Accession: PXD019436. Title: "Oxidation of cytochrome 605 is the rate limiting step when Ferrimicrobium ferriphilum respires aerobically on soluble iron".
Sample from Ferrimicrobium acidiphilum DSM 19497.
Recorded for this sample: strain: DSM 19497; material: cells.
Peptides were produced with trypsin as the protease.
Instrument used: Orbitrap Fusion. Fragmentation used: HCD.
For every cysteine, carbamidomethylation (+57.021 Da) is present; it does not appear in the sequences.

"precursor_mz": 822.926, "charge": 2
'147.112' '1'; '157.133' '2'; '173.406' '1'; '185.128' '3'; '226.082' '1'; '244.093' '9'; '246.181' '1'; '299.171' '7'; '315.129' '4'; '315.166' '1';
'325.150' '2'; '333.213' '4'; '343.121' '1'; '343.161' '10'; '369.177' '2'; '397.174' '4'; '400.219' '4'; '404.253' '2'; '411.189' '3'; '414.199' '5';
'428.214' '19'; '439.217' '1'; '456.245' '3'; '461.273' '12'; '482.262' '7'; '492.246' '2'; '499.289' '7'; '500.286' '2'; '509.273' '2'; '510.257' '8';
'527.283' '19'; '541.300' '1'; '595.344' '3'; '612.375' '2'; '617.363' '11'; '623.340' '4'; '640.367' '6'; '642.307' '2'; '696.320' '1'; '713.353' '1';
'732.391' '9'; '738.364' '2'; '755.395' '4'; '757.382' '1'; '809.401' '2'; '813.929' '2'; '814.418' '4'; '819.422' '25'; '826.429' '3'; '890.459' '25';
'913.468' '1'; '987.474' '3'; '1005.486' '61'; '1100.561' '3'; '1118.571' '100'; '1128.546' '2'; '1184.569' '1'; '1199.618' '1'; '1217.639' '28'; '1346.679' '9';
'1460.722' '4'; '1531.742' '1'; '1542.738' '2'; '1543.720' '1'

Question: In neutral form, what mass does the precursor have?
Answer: 1643.837 Da, i.e. (m/z − 1.00728) × 2.

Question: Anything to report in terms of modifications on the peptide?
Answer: Yes. On the peptide: deamidation on N10.

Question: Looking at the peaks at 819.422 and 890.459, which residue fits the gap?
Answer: That is a gap of 71.037, so it matches alanine (A) (residue mass 71.037).

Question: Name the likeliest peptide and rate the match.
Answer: LANEVLDASN[Deamidated]GVGASVK
Conf.: near certain

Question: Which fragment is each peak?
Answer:
1118.571 y12
1005.486 y11
1217.639 y13
819.422 y9
890.459 y10
527.283 b5
428.214 b4
461.273 y5
617.363 y7
343.161 internal NEV
1346.679 y14
244.093 internal NE
732.391 y8
510.257 b5-NH3
499.289 a5
299.171 b3
640.367 b6
414.199 internal ANEV
755.395 b7
400.219 a4
623.340 b6-NH3
333.213 y3
814.418 prec-NH3++
1460.722 y15
315.129 internal ANE
456.245 internal NEVL
826.429 b8
185.128 b2
987.474 y11-H2O
1100.561 y12-H2O
411.189 b4-NH3
612.375 a6
325.150 internal NEV-H2O
157.133 a2
809.401 b8-NH3
509.273 b5-H2O
404.253 y4
738.364 b7-NH3
1199.618 y13-H2O
315.166 internal VGAS
913.468 b9
757.382 y16-H2O++
246.181 y2
147.112 y1
226.082 internal NE-H2O

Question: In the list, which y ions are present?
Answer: y1, y2, y3, y4, y5, y7, y8, y9, y10, y11, y12, y13, y14 and y15.